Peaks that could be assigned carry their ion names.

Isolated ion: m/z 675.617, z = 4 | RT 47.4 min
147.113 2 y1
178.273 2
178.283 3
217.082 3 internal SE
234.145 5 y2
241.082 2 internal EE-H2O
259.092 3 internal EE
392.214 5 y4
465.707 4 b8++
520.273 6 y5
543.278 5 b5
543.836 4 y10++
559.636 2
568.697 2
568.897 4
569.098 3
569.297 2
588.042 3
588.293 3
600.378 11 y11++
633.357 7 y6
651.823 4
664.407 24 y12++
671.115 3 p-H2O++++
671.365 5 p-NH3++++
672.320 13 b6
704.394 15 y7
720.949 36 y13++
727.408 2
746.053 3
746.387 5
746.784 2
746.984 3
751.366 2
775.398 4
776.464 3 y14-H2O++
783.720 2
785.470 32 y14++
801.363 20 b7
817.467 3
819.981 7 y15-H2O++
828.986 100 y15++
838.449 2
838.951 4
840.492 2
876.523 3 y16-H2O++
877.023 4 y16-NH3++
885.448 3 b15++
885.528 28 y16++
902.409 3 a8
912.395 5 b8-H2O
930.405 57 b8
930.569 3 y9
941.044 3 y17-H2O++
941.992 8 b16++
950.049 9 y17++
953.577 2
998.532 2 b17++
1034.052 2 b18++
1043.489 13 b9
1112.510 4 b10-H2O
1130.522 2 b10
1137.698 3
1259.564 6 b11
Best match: KLGEDEEELSELQLRLLALQSASK
How sure: confident, 99%
Runners-up: -
Mods: none
Monoisotopic mass: 2698.4389 Da
Backbone bonds with an ion: 18 of 23
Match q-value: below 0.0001
Protein's organism: Homo sapiens
Neutral mass: 2698.439 Da
Residues the ladder does not order: K1-D5, S21-A22

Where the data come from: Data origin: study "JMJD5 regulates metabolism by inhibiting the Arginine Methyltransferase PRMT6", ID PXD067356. Species in the dataset: Homo sapiens and Mus musculus. Sample conditions: genotype: JMJD5 catalytically dead mutant. Proteolytic enzyme: trypsin. Instrument: Orbitrap Fusion Lumos; fragmentation: HCD.